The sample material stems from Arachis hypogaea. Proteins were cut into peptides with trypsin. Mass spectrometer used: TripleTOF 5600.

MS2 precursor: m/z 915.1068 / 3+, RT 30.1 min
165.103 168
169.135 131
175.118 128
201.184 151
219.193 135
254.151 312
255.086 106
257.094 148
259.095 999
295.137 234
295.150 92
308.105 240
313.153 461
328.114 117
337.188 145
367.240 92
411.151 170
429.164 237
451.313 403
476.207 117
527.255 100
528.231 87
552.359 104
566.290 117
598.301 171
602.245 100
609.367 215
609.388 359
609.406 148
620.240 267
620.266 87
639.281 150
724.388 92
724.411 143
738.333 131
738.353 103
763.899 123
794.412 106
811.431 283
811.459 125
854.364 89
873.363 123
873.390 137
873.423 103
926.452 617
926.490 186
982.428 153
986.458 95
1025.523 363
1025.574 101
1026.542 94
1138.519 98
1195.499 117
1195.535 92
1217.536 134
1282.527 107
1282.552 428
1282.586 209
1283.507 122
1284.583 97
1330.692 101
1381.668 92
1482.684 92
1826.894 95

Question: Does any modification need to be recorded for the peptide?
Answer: Yes. Modification entry: carbamidomethylation on C2, carbamidomethylation on C10 and an iTRAQ 8-plex tag on K23.

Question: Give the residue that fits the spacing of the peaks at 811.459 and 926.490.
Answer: The gap is 115.031, which matches aspartate (D), residue mass 115.027.

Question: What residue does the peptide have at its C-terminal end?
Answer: Lysine, K.

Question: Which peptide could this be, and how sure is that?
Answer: FC[+57.0215]PSQPGVIC[+57.0215]APVGTFVDSDGTK[+304.2054] 0.99

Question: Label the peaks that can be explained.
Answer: 254.151 (int PGV), 308.105 (b2), 451.313 (y1), 552.359 (y2), 566.290 (int PSQPGV), 598.301 (int PGVIC[+57.0215]A), 602.245 (b5-H2O), 609.388 (y3), 620.240 (b5), 724.411 (y4), 763.899 (y12 2+), 794.412 (y5-NH3), 811.459 (y5), 873.390 (b8), 926.490 (y6), 986.458 (b9), 1025.523 (y7), 1217.536 (b11), 1330.692 (y10)